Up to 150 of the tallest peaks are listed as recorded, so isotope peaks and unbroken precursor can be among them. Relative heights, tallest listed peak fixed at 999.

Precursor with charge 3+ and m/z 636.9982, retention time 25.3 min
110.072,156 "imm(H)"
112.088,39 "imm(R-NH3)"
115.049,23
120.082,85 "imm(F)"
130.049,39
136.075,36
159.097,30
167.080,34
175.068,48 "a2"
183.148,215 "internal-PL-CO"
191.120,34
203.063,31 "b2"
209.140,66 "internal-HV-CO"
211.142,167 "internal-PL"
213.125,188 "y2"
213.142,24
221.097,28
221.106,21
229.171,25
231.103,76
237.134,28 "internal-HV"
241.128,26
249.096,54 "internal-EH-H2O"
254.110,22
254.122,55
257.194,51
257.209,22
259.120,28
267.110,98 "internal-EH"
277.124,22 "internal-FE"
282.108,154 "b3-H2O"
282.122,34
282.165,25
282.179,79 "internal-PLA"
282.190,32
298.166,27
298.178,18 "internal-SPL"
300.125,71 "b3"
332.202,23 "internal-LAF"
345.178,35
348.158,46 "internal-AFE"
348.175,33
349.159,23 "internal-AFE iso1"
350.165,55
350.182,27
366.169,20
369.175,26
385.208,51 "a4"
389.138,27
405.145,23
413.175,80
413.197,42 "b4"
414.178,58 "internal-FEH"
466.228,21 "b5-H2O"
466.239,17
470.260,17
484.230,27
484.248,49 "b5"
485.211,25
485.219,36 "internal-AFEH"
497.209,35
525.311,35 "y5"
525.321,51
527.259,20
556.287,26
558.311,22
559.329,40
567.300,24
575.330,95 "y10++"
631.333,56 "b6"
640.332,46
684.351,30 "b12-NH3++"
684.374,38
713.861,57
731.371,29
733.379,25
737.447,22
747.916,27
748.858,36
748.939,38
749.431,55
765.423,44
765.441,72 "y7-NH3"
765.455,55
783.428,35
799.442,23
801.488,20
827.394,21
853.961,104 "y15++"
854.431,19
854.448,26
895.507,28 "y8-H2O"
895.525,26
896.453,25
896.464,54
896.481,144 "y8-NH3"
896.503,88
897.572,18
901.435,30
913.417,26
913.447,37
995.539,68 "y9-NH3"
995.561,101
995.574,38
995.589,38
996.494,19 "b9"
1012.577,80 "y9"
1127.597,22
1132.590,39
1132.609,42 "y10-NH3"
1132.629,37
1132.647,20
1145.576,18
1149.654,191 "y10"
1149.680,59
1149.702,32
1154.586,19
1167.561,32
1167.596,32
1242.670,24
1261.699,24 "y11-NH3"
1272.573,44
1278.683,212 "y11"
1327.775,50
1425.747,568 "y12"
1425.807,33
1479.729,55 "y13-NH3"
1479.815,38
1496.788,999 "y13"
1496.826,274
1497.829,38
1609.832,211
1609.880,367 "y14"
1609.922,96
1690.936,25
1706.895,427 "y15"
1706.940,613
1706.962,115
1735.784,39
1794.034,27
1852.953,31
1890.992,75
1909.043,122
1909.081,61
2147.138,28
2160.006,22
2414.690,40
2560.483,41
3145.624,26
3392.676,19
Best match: DSPLAFEHVMTRGVRPP
Posterior probability: 99%
PTMs: none | Calculated mass: 1907.9676 Da | Precursor mass error: +2.7 ppm | Share of listed intensity explained: 53% | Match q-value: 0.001 | Protein match: Sortilin-related receptor (SORL1, Q92673) | Protein's organism: Homo sapiens | Stretches of unproven order: D1-S2, M10-R12, G13-R15

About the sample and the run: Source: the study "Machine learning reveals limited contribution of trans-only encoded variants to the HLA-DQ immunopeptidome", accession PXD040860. The sample originates from Homo sapiens. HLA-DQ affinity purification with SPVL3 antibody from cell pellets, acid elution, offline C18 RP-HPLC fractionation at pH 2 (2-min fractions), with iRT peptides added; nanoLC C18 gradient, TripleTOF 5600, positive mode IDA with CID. Sample conditions: run type: fraction series; strain: IHW09100; material: HLA-homozygous B lymphoblastoid cells; medium: RPMI with 15% fetal bovine serum and sodium pyruvate; extract: HLA-DQ-bound peptides (SPVL3 antibody affinity eluate); fraction: RP-HPLC fraction 22. The peptides were analyzed without enzymatic digestion. Acquired on TripleTOF 5600.